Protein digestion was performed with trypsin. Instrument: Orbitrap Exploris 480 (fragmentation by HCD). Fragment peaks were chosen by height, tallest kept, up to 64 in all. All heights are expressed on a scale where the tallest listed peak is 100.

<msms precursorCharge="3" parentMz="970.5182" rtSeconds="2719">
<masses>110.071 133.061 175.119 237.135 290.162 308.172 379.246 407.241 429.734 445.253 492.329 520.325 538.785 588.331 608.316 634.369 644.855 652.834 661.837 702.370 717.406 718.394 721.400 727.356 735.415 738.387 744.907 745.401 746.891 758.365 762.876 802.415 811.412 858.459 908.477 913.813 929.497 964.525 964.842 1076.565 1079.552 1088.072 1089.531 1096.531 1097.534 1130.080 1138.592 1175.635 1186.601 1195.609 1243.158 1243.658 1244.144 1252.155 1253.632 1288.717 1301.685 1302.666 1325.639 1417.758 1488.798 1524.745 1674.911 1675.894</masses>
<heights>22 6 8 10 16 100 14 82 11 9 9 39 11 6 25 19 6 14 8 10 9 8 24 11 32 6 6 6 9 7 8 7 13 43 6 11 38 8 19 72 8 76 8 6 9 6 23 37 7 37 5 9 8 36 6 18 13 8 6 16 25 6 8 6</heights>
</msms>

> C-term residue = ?
R = arginine.

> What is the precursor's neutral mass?
2908.533 Da, which is the difference m/z − 1.00728 multiplied by 3.

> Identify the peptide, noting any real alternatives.
GLHVINTPSASSASVAELVFAHLYNGVR
Posterior probability: 0.99
Alternative assignments: none found

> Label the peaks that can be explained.
- 175.119: y1
- 445.253: y4
- 608.316: y5
- 721.400: y6
- 858.459: y7
- 429.734: y7²⁺
- 929.497: y8
- 1076.565: y9
- 538.785: y9²⁺
- 1175.635: y10
- 1288.717: y11
- 1417.758: y12
- 1488.798: y13
- 744.907: y13²⁺
- 1674.911: y15
- 1088.072: y21²⁺
- 1138.592: y22²⁺
- 1195.609: y23²⁺
- 1252.155: y24²⁺
- 1301.685: y25²⁺
- 913.813: y26³⁺
- 308.172: b3
- 407.241: b4
- 520.325: b5
- 634.369: b6
- 735.415: b7
- 661.837: b14²⁺
- 746.891: b16²⁺
- 811.412: b17²⁺
- 1079.552: y21-NH3²⁺
- 1130.080: y22-NH3²⁺
- 1186.601: y23-H2O²⁺
- 1243.158: y24-H2O²⁺
- 290.162: b3-H2O
- 717.406: b7-H2O
- 718.394: b7-NH3
- 652.834: b14-H2O²⁺
- 702.370: b15-H2O²⁺
- 802.415: b17-H2O²⁺
- 908.477: b19-H2O²⁺
- 379.246: a4
- 492.329: a5
- 964.842: parent-NH3³⁺
- 237.135: internal-HV
- 110.071: H immonium
- 1243.658: y24-H2O²⁺ M+1